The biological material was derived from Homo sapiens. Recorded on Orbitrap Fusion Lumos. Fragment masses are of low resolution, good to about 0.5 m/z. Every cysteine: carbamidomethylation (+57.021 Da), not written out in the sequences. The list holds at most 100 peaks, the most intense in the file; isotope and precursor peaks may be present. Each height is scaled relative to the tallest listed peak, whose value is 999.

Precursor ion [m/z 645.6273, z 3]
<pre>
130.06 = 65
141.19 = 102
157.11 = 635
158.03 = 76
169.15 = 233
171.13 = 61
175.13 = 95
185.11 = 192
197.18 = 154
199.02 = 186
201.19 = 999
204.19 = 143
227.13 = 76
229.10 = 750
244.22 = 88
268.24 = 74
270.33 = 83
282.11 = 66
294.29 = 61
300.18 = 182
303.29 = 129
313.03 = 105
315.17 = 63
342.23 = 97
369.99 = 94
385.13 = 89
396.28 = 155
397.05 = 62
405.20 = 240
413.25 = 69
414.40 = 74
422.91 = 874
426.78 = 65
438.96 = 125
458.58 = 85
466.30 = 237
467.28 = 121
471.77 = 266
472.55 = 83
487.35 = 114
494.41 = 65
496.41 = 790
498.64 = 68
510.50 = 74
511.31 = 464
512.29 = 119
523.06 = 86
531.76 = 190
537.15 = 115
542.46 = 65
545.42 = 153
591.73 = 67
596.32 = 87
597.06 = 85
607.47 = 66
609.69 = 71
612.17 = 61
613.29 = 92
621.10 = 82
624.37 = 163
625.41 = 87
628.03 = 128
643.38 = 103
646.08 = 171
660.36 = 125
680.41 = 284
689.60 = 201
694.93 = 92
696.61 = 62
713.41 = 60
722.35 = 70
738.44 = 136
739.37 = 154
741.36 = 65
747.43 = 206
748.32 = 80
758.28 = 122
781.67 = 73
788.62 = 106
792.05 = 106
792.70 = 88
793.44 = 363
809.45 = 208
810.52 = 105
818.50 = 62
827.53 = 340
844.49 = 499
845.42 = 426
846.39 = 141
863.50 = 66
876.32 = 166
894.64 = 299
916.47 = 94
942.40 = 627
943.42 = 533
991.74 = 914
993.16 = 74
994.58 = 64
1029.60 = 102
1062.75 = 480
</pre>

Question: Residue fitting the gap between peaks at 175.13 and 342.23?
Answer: Difference 167.10, in line with serine (S) with phosphorylation (residue mass 167.00).

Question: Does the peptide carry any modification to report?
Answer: Yes. Modification list: phosphorylation on S16.

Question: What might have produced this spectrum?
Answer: AIPVAQDLNAPSDWDS(ph)R
Chance of being right: 98%
Runners-up: none found

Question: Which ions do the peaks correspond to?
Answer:
ion	m/z
a2+ or y1-H2O+	157.11
y1+	175.13
b2+	185.11
y3++	229.10
y2-H3PO4+	244.22
b3+	282.11
y2+	342.23
y7++	471.77
p-H3PO4+++	613.29
y10++	621.10
y4+	643.38
y5-H3PO4+	660.36
y5-NH3+	741.36
y6-H3PO4+	747.43
y6-H3PO4+ isotope	748.32
y5+	758.28
b15-H2O++	788.62
y14-H2O++	818.50
y14++	827.53
y7-H3PO4+	844.49
y7+	942.40

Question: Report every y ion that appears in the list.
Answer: y1, y2, y3, y4, y5, y7, y10 and y14.

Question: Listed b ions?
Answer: b2 and b3.

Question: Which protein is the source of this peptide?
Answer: Osteopontin (SPP1, P10451), residues 204 to 220.